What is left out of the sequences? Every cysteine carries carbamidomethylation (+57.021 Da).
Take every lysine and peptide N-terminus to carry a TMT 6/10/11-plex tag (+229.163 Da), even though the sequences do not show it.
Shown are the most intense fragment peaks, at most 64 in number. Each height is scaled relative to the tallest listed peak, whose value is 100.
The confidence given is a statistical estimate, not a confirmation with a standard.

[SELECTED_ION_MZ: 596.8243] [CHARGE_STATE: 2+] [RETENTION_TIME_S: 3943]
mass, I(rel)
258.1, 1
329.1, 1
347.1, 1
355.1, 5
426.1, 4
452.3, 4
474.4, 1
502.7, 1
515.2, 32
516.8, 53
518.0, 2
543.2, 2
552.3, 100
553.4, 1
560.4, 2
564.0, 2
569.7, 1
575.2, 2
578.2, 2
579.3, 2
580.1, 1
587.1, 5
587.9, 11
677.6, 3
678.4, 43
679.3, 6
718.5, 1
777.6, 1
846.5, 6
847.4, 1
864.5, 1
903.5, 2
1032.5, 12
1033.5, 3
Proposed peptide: VSVYPAGEAA
How sure: 0.99
Not ruled out: n/a
Modified residues: only the fixed ones | Chemical formula: C51[13C]4H86N11[15N]O17 | Monoisotopic mass: 1191.6338 Da | Precursor error: +0.2 ppm | Bond coverage: 4 of 9 | Organism: Synechococcus elongatus | Order taken from the database: V1-Y4, P5-A6
Peak annotations: y4 at 347.1 | y6 at 515.2 | precursor-H2O²⁺ at 587.9 | b4 or y7 at 678.4 | b6 at 846.5 | b6 13C at 847.4 | b7 at 903.5 | b8 at 1032.5 | b8 13C at 1033.5

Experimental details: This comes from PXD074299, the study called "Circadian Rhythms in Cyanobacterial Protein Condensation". Source organism: Synechococcus elongatus PCC 7942 = FACHB-805. Sample details: strain: PCC 7942; time: dawn; extract: soluble supernatant fraction. Peptides were produced with trypsin as the protease. Instrument: Orbitrap Fusion Lumos, CID. Fragment masses are of low resolution, good to about 0.5 m/z.